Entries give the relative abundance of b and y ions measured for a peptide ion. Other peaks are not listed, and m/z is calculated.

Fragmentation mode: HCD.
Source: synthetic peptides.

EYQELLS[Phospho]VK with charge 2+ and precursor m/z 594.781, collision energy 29
147.113:100 y1
246.181:46 y2
293.113:27 b2
413.180:94 y3
526.264:34 y4
639.348:62 y5
768.390:90 y6

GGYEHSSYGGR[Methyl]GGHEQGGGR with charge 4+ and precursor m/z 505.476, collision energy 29
115.050:2 b2
175.119:1 y1
232.140:4 y2
237.625:2 y5²⁺
278.114:15 b3
289.162:9 y3
302.146:5 y6²⁺
346.183:60 y4
370.675:1 y7²⁺
407.156:2 b4
427.187:4 b13³⁺
427.697:1 y9²⁺
434.541:5 y13³⁺
463.552:29 y14³⁺
472.873:14 b14³⁺
474.242:32 y5
492.563:63 y15³⁺
515.887:20 b15³⁺
538.249:100 y16³⁺
544.215:14 b5
558.573:21 b16³⁺
569.777:11 y12²⁺
577.580:4 b17³⁺
581.263:21 y17³⁺
603.284:8 y6
631.247:5 b6
635.618:5 y18³⁺
640.276:6 b13²⁺
651.308:9 y13²⁺
654.625:1 y19³⁺
694.824:36 y14²⁺
708.806:46 b14²⁺
718.279:2 b7
738.340:26 y15²⁺
773.327:14 b15²⁺
806.870:3 y16²⁺

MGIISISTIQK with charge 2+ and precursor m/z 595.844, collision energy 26
147.113:4 y1
189.069:22 b2
275.171:6 y2
302.153:60 b3
388.255:5 y3
415.237:8 b4
445.271:3 y8²⁺
489.303:6 y4
501.813:2 y9²⁺
502.269:5 b5
576.335:24 y5
689.419:21 y6
776.451:100 y7
889.535:68 y8
1002.619:5 y9
1059.641:19 y10

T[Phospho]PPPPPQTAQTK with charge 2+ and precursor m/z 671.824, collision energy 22
248.160:2 y2
279.074:3 b2
376.127:2 b3
376.219:2 y3
435.738:2 y8²⁺
484.264:3 y9²⁺
532.790:100 y10²⁺
548.304:2 y5
581.317:16 y11²⁺
870.468:5 y8
967.521:64 y9
1064.573:30 y10

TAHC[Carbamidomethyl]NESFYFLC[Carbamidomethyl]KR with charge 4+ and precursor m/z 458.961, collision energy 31
173.092:7 b2
175.119:24 y1
232.126:2 y3²⁺
288.668:10 y4²⁺
292.616:2 b5²⁺
303.214:11 y2
310.151:15 b3
345.181:2 y7³⁺
357.137:10 b6²⁺
362.202:40 y5²⁺
400.653:2 b7²⁺
443.734:65 y6²⁺
463.245:61 y3
470.182:11 b4
517.268:37 y7²⁺
560.784:36 y8²⁺
576.329:86 y4
577.929:4 y13³⁺
584.225:19 b5
625.305:4 y9²⁺
713.267:10 b6
723.397:100 y5
762.342:2 y11²⁺
800.299:2 b7
886.460:46 y6

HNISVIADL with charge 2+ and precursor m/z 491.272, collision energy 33
132.102:70 y1
247.129:60 y2
252.109:37 b2
318.166:4 y3
365.193:38 b3
452.225:25 b4
551.294:100 b5
664.378:50 b6
735.415:12 b7
850.442:22 b8

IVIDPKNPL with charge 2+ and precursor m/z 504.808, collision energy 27
132.102:5 y1
213.160:75 b2
229.155:20 y2
284.676:7 y5²⁺
326.244:3 b3
342.190:1 y6²⁺
343.198:11 y3
398.732:1 y7²⁺
439.261:4 b8²⁺
441.271:4 b4
448.266:1 y8²⁺
471.293:3 y4
568.345:100 y5
683.372:21 y6
780.461:18 b7
796.456:46 y7
895.525:8 y8

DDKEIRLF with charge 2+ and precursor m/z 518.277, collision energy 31
166.086:6 y1
231.061:6 b2
279.170:4 y2
359.156:4 b3
379.196:15 b6²⁺
403.250:54 y6²⁺
435.271:20 y3
435.738:8 b7²⁺
460.764:52 y7²⁺
488.199:14 b4
548.355:59 y4
601.283:2 b5
677.398:100 y5
757.384:3 b6
805.493:15 y6
870.468:1 b7
920.520:1 y7